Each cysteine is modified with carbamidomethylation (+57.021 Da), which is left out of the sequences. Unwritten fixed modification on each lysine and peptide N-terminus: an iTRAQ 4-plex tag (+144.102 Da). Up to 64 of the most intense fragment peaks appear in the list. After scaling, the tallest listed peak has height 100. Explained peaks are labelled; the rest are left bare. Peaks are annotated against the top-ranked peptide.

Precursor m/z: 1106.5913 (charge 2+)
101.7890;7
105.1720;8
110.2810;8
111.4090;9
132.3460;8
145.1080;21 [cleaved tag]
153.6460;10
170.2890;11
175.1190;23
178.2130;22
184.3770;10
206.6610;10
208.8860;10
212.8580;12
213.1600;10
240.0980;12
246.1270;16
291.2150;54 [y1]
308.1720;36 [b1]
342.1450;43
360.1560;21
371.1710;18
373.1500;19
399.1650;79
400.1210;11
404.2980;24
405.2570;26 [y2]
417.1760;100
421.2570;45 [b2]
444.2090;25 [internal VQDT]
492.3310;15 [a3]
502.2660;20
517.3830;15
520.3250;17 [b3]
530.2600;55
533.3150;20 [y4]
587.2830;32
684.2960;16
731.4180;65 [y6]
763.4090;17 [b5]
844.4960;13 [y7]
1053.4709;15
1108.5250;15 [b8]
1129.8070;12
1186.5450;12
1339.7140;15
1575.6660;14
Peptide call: YLVQDTDEFILPTGANK
Probability: 99%
Could also be: n/a
Chemical formula: C95[13C]6H158N22[15N]2O31 | Calculated mass: 2211.1667 Da | Error: +0.6 ppm | Share of listed intensity explained: 34% | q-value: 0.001 | Source protein: Mitochondrial import inner membrane translocase subunit Tim23 (Timm23, Q9WTQ8) | Neutral mass: 2211.168 Da | Order not fixed by the main ion series: Q4-D5, T6-E8, F9-I10, P12-T13, G14-A15

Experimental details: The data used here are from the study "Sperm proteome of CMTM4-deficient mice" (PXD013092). The sample originates from Mus musculus. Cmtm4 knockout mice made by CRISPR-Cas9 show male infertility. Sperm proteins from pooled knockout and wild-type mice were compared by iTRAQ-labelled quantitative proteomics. Sample details: material: sperm; itraq mix: Cmtm4 knockout and wild type. The digest was prepared with trypsin. Recorded on Q Exactive.